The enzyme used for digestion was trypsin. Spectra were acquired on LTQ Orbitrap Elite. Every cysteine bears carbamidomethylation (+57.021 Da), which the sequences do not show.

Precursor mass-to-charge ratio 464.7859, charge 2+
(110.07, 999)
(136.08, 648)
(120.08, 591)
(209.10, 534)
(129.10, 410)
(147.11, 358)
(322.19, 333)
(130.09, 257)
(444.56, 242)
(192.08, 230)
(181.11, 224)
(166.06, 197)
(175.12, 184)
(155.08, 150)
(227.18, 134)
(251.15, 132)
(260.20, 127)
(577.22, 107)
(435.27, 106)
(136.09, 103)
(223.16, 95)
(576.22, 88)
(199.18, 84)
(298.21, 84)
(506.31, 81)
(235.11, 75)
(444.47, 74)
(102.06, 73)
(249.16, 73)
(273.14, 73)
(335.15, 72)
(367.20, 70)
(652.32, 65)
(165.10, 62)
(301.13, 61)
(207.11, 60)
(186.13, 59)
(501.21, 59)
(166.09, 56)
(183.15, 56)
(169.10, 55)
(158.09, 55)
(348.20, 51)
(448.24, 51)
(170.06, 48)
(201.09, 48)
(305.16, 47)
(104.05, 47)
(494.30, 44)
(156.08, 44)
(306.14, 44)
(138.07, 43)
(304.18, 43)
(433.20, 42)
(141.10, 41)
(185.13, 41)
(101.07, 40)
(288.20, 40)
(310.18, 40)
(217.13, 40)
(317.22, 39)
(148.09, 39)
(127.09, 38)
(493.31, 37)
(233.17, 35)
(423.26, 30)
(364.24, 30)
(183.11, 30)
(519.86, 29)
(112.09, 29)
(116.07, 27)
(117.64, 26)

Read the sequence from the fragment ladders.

Charge 2+ and m/z 464.7859 put the neutral mass of the precursor at 927.557 Da.

y series, read from the C-terminus, beginning at water plus a proton (19.018):
y1 147.11: +128.09 = K
y2 260.20: +113.09 = L/I
y3 423.26: +163.06 = Y
y4 494.30: +71.04 = A
Delta mass, final y ion to intact peptide (MH+): 434.26 = an unassigned stretch

Here is the b series, read from the N-terminus and starting from a proton (1.007):
b2 209.10: +208.09 = a gap that may be A + H (this step gives no order)
b3 322.19: +113.09 = L/I
b4 435.27: +113.08 = L/I
b5 506.31: +71.04 = A
Subtract the last b ion from the whole peptide (MH+, less water): 404.24 = an unassigned stretch

Putting the steps together: <208.09>LLAYLK. This is not a full sequence. L is written for L/I.

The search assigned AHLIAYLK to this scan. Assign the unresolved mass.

- AH: calculated 208.096, observed 208.09
Whole peptide: calculated 927.554 Da, measured 927.557.

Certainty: confident
Annotated peaks: 110.07 -> Imm-H, 129.10 -> y1-H2O+, 130.09 -> y1-NH3+, 136.08 -> Imm-Y, 147.11 -> y1+, 181.11 -> a2+, 185.13 -> internal IA, 199.18 -> internal LI-CO, 207.11 -> internal AY-CO, 209.10 -> b2+, 223.16 -> internal HL-CO, 227.18 -> internal LI, 235.11 -> internal AY, 251.15 -> internal HL, 260.20 -> y2+, 298.21 -> internal LIA, 304.18 -> b3-H2O+, 322.19 -> b3+, 364.24 -> internal HLI, 423.26 -> y3+, 435.27 -> b4+, 494.30 -> y4+, 506.31 -> b5+